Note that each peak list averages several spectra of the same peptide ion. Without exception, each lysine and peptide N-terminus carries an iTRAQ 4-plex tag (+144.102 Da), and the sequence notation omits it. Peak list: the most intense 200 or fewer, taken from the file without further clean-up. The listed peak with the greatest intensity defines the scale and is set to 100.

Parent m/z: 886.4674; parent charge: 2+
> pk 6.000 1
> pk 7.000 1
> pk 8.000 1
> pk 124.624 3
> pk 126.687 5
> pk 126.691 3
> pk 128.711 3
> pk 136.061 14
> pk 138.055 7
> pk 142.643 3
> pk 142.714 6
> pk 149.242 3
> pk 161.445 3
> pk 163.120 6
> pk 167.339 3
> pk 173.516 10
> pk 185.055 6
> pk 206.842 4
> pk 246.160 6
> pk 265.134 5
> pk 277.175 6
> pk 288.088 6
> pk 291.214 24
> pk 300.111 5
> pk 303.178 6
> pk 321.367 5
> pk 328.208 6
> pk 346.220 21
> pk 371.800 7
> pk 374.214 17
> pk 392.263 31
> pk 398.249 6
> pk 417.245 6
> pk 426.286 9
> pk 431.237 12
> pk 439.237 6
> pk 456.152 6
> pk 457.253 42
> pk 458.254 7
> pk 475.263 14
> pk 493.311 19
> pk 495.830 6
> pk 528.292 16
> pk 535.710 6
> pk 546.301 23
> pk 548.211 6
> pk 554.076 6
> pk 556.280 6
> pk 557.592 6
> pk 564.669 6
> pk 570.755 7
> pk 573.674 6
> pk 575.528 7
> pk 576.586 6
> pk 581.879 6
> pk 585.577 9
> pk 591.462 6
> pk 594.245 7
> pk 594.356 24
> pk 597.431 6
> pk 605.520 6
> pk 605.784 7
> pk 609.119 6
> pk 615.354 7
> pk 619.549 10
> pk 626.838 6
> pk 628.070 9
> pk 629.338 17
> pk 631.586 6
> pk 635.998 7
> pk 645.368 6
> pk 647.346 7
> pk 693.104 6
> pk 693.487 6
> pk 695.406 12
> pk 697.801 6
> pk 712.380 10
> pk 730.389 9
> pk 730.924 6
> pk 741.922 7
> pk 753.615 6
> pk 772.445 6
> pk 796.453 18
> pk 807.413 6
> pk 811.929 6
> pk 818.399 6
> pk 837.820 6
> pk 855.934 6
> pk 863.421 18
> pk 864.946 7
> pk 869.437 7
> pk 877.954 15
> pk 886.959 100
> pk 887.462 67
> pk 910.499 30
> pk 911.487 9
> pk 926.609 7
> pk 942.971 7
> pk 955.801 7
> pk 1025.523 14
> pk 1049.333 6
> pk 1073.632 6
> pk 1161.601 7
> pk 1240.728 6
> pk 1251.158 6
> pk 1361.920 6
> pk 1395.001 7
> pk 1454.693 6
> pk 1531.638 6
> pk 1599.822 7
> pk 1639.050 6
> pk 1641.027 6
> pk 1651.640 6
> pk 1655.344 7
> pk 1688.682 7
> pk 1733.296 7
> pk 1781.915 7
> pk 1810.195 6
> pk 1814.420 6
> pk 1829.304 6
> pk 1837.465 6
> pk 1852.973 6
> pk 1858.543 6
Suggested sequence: TGATATTNNTTTTTK
Chance of being right: 99%
Lower-ranked matches: -
Modified residues: only the fixed ones
Cleavages seen: 13 of 14
Peaks accounted for:
291.214  y1
392.263  y2
493.311  y3
594.356  y4
695.406  y5
796.453  y6
910.499  y7
246.160  b1
303.178  b2
374.214  b3
475.263  b4
546.301  b5
647.346  b6
457.253  b4-H2O
528.292  b5-H2O
629.338  b6-H2O
730.389  b7-H2O
346.220  a3
877.954  p-NH3^2+
458.254  b4-H2O iso1
911.487  y7 iso1

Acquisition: Species of origin: Plasmodium falciparum. Fragmented by HCD.